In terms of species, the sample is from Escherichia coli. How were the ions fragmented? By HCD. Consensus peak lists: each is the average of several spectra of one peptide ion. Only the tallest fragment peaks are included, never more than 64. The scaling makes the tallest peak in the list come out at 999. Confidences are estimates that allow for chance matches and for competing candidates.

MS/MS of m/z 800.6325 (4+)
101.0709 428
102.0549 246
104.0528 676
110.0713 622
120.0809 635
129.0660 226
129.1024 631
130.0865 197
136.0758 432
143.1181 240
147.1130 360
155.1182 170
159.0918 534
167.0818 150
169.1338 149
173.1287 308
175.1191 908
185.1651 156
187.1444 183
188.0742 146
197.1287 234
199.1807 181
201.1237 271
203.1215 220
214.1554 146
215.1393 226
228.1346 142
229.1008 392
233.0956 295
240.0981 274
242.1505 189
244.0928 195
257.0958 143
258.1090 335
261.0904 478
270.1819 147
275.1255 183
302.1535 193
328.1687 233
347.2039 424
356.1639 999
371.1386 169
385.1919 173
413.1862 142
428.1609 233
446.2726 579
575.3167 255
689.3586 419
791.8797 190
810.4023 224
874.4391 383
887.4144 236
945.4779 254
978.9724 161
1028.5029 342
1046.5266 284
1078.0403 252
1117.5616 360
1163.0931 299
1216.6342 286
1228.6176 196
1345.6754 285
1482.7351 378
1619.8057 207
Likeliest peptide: C[+39.9949]LVMEQMGLVVEAHHHEVATAGQNEVATR
Estimated confidence: 99%
Competing matches: nothing close
Modifications: cyclised carbamidomethylation on C1; Monoisotopic mass: 3198.5009 Da; Matched intensity: 64%; Source protein: Glutamine synthetase (glnA, P0A9C5); Position in protein: 197-225; Stretches of unproven order: C1-L2, M4-Q6, G8-L9, E12-H14, G22-Q23, A27-T28
Marked peaks:
175.1191: y1+
347.2039: y3+
446.2726: y4+
575.3167: y5+
689.3586: y6+
874.4391: y8+
945.4779: y9+
1046.5266: y10+
1117.5616: y11+
1216.6342: y12+
1345.6754: y13+
1482.7351: y14+
1619.8057: y15+
810.4023: y15++
978.9724: y18++
1028.5029: y19++
1078.0403: y20++
1163.0931: y22++
1228.6176: y23++
257.0958: b2+
356.1639: b3+
229.1008: a2+
328.1687: a3+
129.0660: internal AG
233.0956: internal ME-CO
240.0981: internal EQ-H2O
244.0928: internal NE
258.1090: internal EQ
261.0904: internal ME
270.1819: internal GLV
275.1255: internal HH
302.1535: internal MGL
101.0709: imm(Q)
102.0549: imm(E)
104.0528: imm(M)
110.0713: imm(H)